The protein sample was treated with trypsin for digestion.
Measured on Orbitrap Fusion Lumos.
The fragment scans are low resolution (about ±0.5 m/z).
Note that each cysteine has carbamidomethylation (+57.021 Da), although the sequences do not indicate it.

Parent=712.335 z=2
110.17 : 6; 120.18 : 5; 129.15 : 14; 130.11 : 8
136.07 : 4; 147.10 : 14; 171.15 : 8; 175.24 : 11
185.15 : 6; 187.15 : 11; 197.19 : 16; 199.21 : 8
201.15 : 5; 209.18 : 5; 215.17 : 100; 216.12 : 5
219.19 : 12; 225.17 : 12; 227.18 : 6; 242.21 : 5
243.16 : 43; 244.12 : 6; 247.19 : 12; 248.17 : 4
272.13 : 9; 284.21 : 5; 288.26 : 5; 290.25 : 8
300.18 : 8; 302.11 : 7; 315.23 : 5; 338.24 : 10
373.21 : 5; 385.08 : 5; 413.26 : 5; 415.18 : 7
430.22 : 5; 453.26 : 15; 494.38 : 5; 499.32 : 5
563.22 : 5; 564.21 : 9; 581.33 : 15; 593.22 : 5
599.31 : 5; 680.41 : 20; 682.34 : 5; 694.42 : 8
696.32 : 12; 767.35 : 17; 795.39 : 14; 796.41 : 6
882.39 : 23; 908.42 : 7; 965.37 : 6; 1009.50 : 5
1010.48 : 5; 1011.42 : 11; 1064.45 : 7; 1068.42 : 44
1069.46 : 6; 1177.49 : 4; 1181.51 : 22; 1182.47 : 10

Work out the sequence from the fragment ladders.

Charge 2+ and m/z 712.335 put the neutral mass of the precursor at 1422.655 Da.

For the y series, read from the C-terminus and start from water plus a proton (19.018):
y1 147.10: +128.08 = K/Q
y? 290.25: +143.15 = a stretch that the mass alone does not identify
y? 453.26: +163.01 = Y
y? 581.33: +128.07 = K/Q
y? 696.32: +114.99 = D
y? 767.35: +71.03 = A
y? 882.39: +115.04 = D
y? 1011.42: +129.03 = E
y? 1068.42: +57.00 = G
y? 1181.51: +113.09 = L/I
Mass difference, last y ion to MH+: 242.15 = a gap (could be E + L/I, or K/Q + N, in either order)

b ions: N-terminus first, starting mass one proton (1.007):
b2 243.16: +242.15 = a gap (could be E + L/I, or K/Q + N, in either order)
b4 413.26: +170.10 = a gap (could be A + V, or G + L/I, in either order)

What the steps support is {242.15}LGEDAD(K/Q)Y{143.15}(K/Q); they leave the rest open. I and L are not distinguished.

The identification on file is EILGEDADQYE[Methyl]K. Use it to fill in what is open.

242.15: EI, 242.127 by calculation
143.15: E[Methyl], 143.058 by calculation
Peptide mass: 1422.651 Da (calculated).

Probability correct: 0.90
Peak labels:
* 129.15 = y1-H2O
* 136.07 = imm. Y
* 147.10 = y1
* 215.17 = a2
* 225.17 = b2-H2O
* 243.16 = b2
* 272.13 = y2-H2O
* 290.25 = y2
* 338.24 = b3-H2O
* 413.26 = b4
* 453.26 = y3
* 563.22 = y4-H2O
* 564.21 = y4-NH3
* 581.33 = y4
* 696.32 = y5
* 767.35 = y6
* 882.39 = y7
* 1011.42 = y8
* 1068.42 = y9
* 1069.46 = y9 isotope
* 1181.51 = y10
* 1182.47 = y10 isotope